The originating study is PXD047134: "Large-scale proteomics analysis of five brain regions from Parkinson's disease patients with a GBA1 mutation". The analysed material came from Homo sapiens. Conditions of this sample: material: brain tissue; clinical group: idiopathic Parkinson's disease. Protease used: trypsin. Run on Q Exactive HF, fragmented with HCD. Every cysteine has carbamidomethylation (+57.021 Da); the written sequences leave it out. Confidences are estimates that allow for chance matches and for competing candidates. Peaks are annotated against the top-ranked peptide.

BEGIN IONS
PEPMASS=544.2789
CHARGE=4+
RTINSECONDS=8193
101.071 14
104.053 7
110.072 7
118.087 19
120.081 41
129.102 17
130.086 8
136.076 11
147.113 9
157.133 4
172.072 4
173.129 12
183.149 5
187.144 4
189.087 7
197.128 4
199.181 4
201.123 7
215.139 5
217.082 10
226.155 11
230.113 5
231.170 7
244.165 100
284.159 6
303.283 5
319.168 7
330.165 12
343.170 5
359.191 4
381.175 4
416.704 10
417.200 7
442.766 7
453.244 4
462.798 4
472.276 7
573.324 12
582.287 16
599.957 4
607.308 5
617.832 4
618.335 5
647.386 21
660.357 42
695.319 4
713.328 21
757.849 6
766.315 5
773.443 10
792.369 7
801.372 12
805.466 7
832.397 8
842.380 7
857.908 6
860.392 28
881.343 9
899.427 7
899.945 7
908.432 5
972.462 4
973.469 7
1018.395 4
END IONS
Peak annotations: [(118.087, "y1 +V"), (231.170, "y2 +I"), (647.386, "y12++"), (766.315, "b6"), (881.343, "b7 +D"), (1018.395, "b8 +H"), (757.849, "b13++"), (801.372, "b14++ +S"), (857.908, "b15++ +L"), (908.432, "b16++ +T"), (972.462, "b17++ +Q"), (792.369, "b14-H2O++"), (899.427, "b16-H2O++"), (101.071, "imm. Q"), (104.053, "imm. M"), (110.072, "imm. H"), (120.081, "imm. F")]
Top hit: TMDRFDDHKGPTISLTQIV 99%
Mods: none
Monoisotopic mass: 2173.0838 Da
Error: +1.3 ppm
Intensity explained: 27%
Backbone bonds with an ion: 9 of 18
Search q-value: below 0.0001
Protein: V-type proton ATPase subunit S1 (ATP6AP1, Q15904)
Location: 452-470
Measured neutral mass: 2173.086 Da
Probable second peptide in the scan: TTIHEMFLSTLDPK [z=3] - y1 147.113, y2 244.165, y3 359.191, b4 453.244, y4 472.276, y5 573.324, b5 582.287, y6 660.357, b6 713.328, b7 860.392